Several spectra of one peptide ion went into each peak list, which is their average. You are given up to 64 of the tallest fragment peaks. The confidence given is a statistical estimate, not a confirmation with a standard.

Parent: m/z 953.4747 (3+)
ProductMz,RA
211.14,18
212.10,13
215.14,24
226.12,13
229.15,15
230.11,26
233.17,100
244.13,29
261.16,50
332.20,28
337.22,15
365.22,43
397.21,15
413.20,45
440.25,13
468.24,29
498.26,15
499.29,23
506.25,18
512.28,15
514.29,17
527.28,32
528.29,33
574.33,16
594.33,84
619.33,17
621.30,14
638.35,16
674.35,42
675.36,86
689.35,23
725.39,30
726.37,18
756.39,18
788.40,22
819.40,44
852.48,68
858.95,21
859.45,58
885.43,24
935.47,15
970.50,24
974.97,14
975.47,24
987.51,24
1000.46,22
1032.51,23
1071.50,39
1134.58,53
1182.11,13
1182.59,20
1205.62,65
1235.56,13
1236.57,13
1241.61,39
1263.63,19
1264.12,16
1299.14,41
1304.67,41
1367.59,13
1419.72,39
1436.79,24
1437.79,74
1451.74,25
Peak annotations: 506.25 y4, 619.33 y5 +I, 756.39 y6 +H, 885.43 y7 +E, 1000.46 y8 +D, 1071.50 y9 +A, 1241.61 y11 +GL, 621.30 y11++, 1451.74 y13 +PL, 726.37 y13++, 974.97 y18++, 1182.11 y22++, 1263.63 y23++ +Y, 1299.14 y24++ +A, 987.51 b19++, 244.13 b2-H2O, 975.47 y18++ isotope, 1182.59 y22++ isotope, 1264.12 y23++ isotope
Proposed peptide: F(deam)IAYTSLLHADSSPLGLADEHIETEK, strong, 90%
Elemental formula: C128H196N30O44; Monoisotopic mass: 2857.4022 Da; Cleavages seen: 12 of 25; Order taken from the database: F1-I2, T5-L8, H9-S13, P14-L15, G16-L17, E23-K26

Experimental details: The sample derives from Escherichia coli. Fragmentation used: HCD.